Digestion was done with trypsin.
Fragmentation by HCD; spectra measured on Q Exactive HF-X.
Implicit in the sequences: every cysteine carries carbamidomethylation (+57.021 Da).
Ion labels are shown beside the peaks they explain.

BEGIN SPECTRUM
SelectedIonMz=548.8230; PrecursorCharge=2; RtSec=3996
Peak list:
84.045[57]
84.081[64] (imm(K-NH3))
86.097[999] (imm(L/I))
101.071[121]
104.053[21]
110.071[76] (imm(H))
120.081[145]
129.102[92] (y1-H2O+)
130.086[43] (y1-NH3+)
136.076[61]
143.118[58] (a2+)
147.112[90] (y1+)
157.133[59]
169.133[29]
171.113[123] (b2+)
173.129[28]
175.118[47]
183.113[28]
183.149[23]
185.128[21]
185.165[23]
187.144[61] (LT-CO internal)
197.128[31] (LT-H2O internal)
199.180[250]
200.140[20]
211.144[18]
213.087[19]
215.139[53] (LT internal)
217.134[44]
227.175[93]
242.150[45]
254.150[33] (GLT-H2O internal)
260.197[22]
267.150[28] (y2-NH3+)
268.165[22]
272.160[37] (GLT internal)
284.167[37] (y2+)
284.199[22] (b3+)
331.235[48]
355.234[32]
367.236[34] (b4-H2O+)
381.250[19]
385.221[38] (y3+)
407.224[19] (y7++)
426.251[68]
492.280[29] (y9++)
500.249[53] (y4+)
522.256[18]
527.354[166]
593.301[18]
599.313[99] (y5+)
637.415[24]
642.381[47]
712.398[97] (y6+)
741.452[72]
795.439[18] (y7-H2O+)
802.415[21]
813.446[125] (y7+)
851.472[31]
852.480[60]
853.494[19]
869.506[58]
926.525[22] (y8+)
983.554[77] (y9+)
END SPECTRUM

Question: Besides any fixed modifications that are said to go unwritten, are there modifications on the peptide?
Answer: Negative.

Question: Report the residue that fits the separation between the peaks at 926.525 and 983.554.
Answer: The peaks are 57.029 apart, matching glycine (G) with residue mass 57.021.

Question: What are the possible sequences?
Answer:
#1 IGLTLVDTHK (firm, 99%)

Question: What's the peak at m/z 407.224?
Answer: The ion at m/z 407.224 is y7++, corresponding to the last 7 residues (TLVDTHK), charge 2+.